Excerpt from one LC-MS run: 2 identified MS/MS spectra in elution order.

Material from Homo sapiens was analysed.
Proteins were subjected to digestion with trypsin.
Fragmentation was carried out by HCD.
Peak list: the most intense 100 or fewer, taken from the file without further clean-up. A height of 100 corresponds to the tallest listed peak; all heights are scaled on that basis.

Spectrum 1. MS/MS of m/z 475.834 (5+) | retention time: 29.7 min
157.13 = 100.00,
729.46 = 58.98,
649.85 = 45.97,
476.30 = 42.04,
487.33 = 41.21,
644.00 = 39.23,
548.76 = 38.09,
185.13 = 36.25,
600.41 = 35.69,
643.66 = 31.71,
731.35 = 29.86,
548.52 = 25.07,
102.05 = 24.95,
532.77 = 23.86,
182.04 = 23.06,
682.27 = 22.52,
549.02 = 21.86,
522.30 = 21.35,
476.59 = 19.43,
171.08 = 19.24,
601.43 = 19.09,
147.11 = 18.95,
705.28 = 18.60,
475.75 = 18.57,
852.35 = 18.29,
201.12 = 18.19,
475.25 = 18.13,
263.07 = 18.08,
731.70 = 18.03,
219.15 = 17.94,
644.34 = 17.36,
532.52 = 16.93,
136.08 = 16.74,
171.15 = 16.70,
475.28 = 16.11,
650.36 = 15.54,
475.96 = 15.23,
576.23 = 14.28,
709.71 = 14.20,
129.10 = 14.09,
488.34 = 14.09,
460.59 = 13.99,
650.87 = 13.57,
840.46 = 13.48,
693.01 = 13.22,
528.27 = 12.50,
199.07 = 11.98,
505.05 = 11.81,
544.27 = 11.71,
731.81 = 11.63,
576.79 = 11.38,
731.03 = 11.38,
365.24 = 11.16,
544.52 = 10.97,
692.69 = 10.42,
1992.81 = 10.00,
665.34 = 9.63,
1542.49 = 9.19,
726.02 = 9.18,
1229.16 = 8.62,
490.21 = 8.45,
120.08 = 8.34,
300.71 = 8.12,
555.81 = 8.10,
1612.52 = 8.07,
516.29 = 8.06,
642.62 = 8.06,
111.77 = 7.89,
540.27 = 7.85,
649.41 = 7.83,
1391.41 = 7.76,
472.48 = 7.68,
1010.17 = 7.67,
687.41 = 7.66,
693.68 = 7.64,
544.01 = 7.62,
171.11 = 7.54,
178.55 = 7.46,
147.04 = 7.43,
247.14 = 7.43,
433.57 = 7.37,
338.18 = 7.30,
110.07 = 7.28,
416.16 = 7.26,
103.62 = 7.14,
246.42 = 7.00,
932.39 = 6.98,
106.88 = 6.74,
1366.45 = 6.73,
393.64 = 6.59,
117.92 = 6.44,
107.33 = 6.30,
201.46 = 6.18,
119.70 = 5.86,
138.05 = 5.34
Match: ALDM[+15.9949]SYDHKPEDEVELARIK (90%)
Share of listed intensity explained: 34%; Organism: Homo sapiens
Labelled peaks:
y1+ +K 147.11
y4+ +ARI 487.33
y5+ +L 600.41
y5++ 300.71
y6+ +E 729.46
y6++ 365.24
y11++ 649.85
y11+++ 433.57
y16+++ 643.66
y17+++ +M[+15.9949] 692.69
b2+ +AL 185.13
y1-H2O+ 129.10
a2+ 157.13
immonium E 102.05
immonium H 110.07
immonium Y 136.08
y4+ isotope 488.34
y16+++ isotope 644.00

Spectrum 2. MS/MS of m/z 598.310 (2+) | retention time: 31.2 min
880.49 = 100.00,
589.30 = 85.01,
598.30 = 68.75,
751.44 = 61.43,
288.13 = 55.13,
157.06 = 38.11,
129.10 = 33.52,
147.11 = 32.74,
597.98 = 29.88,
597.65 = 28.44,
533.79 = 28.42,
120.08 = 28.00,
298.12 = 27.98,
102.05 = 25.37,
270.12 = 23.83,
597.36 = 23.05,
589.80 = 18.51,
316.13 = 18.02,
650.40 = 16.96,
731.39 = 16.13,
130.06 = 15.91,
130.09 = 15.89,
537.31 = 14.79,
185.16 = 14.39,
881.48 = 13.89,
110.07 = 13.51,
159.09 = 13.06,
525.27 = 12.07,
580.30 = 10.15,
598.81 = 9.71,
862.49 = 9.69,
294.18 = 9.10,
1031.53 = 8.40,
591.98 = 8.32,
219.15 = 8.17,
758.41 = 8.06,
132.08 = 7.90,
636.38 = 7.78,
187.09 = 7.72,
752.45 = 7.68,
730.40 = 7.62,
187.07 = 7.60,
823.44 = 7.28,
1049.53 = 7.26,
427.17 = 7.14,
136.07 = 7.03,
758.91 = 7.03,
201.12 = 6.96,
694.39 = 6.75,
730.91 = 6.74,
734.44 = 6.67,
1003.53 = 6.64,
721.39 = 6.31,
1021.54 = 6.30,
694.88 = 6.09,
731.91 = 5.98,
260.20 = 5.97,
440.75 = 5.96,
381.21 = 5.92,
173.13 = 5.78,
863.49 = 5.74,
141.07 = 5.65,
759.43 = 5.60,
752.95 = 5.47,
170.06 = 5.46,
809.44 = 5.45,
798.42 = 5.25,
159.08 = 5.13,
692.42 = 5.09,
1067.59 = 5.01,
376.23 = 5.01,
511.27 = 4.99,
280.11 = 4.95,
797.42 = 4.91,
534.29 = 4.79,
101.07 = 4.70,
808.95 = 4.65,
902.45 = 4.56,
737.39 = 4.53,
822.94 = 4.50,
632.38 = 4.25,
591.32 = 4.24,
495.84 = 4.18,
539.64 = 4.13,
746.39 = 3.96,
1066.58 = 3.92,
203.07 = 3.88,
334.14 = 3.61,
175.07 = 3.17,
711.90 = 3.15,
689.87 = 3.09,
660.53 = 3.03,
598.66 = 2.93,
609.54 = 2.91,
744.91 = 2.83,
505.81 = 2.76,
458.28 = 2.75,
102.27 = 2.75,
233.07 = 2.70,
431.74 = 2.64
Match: EWETIRSFK (99%)
Share of listed intensity explained: 53%; Organism: Homo sapiens
Labelled peaks:
y1+ +K 147.11
y2+ +F 294.18
y3+ +S 381.21
y4+ +R 537.31
y5+ +I 650.40
y6+ +T 751.44
y6++ 376.23
y7+ +E 880.49
y7++ 440.75
y8+ +W 1066.58
y8++ 533.79
b2+ +EW 316.13
b7+ 902.45
y1-H2O+ 129.10
y1-NH3+ 130.09
y5-H2O+ 632.38
y7-H2O+ 862.49
y7-H2O++ 431.74
y8-NH3+ 1049.53
y8-NH3++ 525.27
b2-H2O+ 298.12
b3-H2O+ 427.17
a1+ 102.05
a2+ 288.13
precursor-H2O++ 589.30
immonium F 120.08
immonium W 159.09
y8++ isotope 534.29
precursor-H2O++ isotope 589.80
y7-H2O+ isotope 863.49
y7+ isotope 881.48